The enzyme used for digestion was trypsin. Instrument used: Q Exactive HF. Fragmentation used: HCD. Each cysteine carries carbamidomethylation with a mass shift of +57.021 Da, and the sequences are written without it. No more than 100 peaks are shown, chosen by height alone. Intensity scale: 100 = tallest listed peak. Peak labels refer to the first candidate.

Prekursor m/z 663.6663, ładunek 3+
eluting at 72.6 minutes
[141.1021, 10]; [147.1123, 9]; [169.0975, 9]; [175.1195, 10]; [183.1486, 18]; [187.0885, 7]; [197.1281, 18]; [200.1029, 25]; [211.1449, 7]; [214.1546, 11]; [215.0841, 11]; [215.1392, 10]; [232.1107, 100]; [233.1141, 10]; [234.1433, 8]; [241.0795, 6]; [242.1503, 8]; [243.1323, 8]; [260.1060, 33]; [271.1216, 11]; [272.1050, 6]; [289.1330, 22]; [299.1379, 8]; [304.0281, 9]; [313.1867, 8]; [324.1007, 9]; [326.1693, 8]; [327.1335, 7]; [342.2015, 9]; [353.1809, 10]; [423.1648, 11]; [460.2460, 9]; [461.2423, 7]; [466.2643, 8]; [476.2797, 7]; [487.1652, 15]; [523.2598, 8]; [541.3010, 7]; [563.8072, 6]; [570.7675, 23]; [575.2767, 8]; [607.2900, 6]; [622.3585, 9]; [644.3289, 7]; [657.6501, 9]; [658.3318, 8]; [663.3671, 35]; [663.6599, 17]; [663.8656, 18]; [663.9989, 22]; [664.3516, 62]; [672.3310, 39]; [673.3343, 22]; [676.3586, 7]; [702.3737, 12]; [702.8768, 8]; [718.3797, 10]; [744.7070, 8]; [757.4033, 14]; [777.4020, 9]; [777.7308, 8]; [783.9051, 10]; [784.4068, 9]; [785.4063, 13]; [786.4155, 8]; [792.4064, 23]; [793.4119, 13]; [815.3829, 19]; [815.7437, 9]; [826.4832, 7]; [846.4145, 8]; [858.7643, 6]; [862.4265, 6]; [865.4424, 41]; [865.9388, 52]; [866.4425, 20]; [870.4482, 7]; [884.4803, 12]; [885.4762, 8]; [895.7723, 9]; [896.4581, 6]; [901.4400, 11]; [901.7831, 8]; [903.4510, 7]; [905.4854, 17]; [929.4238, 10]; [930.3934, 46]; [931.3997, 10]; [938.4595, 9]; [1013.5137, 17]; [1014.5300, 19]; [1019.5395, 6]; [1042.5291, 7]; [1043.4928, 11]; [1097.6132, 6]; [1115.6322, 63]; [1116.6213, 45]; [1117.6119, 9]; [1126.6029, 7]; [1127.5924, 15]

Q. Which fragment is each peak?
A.
- 147.11: y1
- 232.11: a2
- 233.11: a2 isotope
- 260.11: b2
- 423.16: b3
- 487.17: int(YYC)
- 622.36: y12++
- 657.65: prec-H2O+++
- 663.66: prec+++
- 664.00: prec+++ isotope
- 702.37: y13++
- 702.88: y13++ isotope
- 783.91: y14++
- 784.41: y14++ isotope
- 792.41: y8
- 793.41: y8 isotope
- 862.43: b15-H2O++
- 865.44: y15++
- 865.94: y15++ isotope
- 866.44: y15++ 2nd isotope
- 905.49: y9
- 1097.61: y11-H2O
- 1115.63: y11

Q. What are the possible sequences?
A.
#1 CVYYCKPLLESGTLGTK [99%]